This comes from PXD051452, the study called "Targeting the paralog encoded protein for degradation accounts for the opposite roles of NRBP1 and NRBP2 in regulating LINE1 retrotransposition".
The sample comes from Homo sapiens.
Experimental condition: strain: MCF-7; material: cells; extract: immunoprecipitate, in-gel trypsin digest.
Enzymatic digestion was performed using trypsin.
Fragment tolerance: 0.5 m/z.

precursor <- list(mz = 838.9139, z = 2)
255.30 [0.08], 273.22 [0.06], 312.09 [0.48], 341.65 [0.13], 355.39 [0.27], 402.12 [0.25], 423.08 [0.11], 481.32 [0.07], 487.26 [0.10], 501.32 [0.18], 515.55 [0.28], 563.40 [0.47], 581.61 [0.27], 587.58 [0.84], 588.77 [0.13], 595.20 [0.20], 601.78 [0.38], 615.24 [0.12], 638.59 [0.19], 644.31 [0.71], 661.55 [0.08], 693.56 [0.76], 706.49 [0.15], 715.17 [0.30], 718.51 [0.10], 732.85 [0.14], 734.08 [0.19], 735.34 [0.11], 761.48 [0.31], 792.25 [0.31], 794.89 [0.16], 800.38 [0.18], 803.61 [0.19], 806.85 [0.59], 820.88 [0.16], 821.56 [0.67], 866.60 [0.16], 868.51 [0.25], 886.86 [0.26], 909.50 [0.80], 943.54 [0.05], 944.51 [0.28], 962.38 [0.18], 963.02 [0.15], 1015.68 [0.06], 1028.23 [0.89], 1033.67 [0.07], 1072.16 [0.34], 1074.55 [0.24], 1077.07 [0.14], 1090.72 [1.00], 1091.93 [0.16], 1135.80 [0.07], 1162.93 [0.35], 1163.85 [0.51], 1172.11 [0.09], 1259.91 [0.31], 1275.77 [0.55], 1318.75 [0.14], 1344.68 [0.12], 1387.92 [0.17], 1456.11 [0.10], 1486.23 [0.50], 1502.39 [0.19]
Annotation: 587.58 y5; 1033.67 y9; 1162.93 y10 +E; 1275.77 y11 +I; 638.59 y11++; 255.30 b2 +(+26.02)-DL; 515.55 b4 +FI; 644.31 b5 +E; 943.54 b8 +ADL; 1090.72 b9 +M(+15.99); 1387.92 b12 +SPL; 273.22 y2-NH3; 1015.68 y9-H2O; 588.77 y5 isotope
Proposed peptide: (+26.02)-DLFIEADLM(+15.99)SPLDR (0.90)
Modifications: an acetaldehyde adduct on the N-terminus and oxidation on M9
Calculated monoisotopic mass: 1675.8127 Da
Error: +0.3 ppm
Explained intensity: 25%
Backbone bonds with an ion: 7 of 13
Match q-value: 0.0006
Source protein: Vacuolar protein sorting-associated protein 33B (VPS33B, Q9H267)
Protein's organism: Homo sapiens
Observed mass: 1675.813 Da
Order not fixed by the main ion series: D1-L2, A6-L8, S10-L12, D13-R14